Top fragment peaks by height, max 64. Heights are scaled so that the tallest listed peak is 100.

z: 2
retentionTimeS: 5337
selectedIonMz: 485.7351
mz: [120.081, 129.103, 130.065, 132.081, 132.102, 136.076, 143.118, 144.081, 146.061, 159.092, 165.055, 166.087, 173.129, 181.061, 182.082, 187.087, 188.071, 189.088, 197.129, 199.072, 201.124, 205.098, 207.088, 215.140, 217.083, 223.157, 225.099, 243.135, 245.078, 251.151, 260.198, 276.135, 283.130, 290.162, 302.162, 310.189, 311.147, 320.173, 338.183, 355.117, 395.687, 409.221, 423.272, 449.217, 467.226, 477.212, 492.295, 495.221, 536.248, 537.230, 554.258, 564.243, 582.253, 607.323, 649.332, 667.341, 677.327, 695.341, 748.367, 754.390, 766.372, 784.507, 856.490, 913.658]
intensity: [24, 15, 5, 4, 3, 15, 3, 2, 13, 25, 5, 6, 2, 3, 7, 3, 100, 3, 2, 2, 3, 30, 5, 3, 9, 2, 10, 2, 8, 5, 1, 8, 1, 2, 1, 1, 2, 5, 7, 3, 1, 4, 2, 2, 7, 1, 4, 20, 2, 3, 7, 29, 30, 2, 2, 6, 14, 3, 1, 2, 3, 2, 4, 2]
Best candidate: DEIHSIAW, firm, 99%
Modified residues: none; Calculated mass: 969.4556 Da; Error: +0.1 ppm; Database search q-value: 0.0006; Organism: Homo sapiens
Marked peaks: 205.098 is y1; 276.135 is y2; 245.078 is b2; 495.221 is b4; 582.253 is b5; 695.341 is b6; 766.372 is b7; 187.087 is y1-H2O; 477.212 is b4-H2O; 564.243 is b5-H2O; 677.327 is b6-H2O; 748.367 is b7-H2O; 217.083 is a2; 467.226 is a4; 554.258 is a5; 667.341 is a6; 320.173 is int. IHS-H2O; 338.183 is int. IHS; 409.221 is int. HSIA; 159.092 is immonium W

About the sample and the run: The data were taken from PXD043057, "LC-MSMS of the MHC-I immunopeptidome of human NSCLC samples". The sample is from Homo sapiens. The sample: material: lung tumor tissue; clinical group: non-small cell lung carcinoma; extract: MHC class I immunoprecipitation (W6/32), eluted peptides. The spectra come from peptides that were not subjected to protease digestion. Mass spectrometer used: orbitrap.